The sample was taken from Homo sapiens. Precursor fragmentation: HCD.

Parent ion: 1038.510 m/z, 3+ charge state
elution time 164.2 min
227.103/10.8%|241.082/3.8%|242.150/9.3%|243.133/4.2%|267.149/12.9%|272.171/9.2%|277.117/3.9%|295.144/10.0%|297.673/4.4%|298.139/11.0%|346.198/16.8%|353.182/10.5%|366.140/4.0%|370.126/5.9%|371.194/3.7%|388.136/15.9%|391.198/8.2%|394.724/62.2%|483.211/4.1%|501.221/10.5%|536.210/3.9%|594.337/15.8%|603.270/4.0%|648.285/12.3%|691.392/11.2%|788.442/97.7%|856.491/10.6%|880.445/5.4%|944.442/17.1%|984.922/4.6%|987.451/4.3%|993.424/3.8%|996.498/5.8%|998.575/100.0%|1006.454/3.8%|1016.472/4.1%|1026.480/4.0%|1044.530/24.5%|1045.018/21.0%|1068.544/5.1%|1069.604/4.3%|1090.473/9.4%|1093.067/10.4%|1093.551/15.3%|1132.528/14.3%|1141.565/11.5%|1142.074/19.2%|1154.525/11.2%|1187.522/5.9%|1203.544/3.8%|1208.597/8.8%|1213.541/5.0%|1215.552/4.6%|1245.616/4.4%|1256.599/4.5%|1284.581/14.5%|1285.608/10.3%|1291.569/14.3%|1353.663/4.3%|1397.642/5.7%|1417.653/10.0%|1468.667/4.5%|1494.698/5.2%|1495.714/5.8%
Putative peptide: EEEIFPSPPPPPEEEGGPEAPIPPPPQPR
Assignment confidence: very likely
Could also be: none in contention
Modified residues: none
Calculated mass: 3112.5029 Da
Explained intensity: 60%
Source protein: Zyxin (ZYX, Q15942)
Neutral mass: 3112.508 Da
Residues the ladder does not order: P6-S7, P10-E19, P21-I22, P25-Q27, P28-R29
Peaks accounted for: [(272.171, "y2 +PR"), (594.337, "y5 +PPQ"), (297.673, "y5^2+"), (691.392, "y6 +P"), (346.198, "y6^2+"), (788.442, "y7 +P"), (394.724, "y7^2+"), (998.575, "y9 +PI"), (1069.604, "y10 +A"), (1044.530, "y20^2+"), (1093.067, "y21^2+ +P"), (1141.565, "y22^2+ +P"), (388.136, "b3 +EEE"), (501.221, "b4 +I"), (648.285, "b5 +F"), (1026.480, "b9"), (241.082, "b2-18"), (370.126, "b3-18"), (483.211, "b4-18"), (227.103, "PE internal"), (243.133, "EI internal"), (298.139, "PEA internal"), (1142.074, "y22^2+ iso1")]